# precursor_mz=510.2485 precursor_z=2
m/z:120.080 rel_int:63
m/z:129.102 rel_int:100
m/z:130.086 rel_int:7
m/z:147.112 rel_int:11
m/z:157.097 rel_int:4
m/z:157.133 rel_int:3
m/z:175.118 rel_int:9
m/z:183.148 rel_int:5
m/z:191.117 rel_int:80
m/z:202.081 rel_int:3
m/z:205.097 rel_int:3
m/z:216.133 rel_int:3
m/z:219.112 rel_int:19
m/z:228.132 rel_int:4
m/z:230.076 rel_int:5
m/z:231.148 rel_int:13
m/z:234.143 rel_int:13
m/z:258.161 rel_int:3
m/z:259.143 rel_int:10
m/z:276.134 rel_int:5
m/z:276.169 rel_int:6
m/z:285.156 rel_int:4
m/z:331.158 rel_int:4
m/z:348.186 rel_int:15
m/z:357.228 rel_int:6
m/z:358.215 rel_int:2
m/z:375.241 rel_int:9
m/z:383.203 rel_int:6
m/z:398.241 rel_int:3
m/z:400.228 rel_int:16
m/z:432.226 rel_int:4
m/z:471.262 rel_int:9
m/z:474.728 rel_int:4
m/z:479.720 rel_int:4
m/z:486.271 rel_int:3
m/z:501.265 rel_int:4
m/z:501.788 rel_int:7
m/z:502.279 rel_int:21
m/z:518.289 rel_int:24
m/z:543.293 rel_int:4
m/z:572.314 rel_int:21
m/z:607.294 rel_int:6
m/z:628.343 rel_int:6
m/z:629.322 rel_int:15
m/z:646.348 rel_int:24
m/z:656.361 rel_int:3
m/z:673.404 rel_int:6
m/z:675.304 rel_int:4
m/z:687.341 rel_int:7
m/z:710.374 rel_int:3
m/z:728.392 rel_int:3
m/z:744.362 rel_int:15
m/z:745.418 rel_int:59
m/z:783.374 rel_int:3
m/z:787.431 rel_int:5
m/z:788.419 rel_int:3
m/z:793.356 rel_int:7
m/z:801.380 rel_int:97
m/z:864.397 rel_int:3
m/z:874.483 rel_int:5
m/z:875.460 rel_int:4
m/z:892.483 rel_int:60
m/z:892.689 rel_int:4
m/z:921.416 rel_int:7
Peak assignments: 175.118 -> y1 +R | 400.228 -> y3 +PQ | 471.262 -> y4 +A | 572.314 -> y5 +T | 687.341 -> y6 +D | 744.362 -> y7 +G | 801.380 -> y8 +G | 474.728 -> y9++ +F | 219.112 -> b2 +AF | 276.134 -> b3 +G | 383.203 -> y3-NH3 | 783.374 -> y8-H2O | 191.117 -> a2 | 205.097 -> FG internal | 230.076 -> GGD internal | 120.080 -> immonium F
Putative IDs:
  AFGGDTAPQR | 0.99
Formula: C43H66N14O15
Monoisotopic mass: 1018.4832 Da
Matched intensity: 41%
Backbone bonds with an ion: 8 of 9
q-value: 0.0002
Protein match: CNH domain-containing protein (CELE_F01G4.4, I2HAE5)
Protein positions: 375-384
Protein's organism: Caenorhabditis elegans
Measured neutral mass: 1018.482 Da

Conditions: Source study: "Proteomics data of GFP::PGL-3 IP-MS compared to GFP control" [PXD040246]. Sample origin: Caenorhabditis elegans. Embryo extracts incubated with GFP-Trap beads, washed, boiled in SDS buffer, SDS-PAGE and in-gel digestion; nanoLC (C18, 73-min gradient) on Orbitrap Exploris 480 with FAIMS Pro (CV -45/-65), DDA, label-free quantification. Experimental condition: material: embryos; treatment: heat stress (26 °C); extract: GFP-Trap immunoprecipitation. Cleaved with trypsin. The measurements used Orbitrap Exploris 480 as the mass spectrometer and HCD for fragmentation.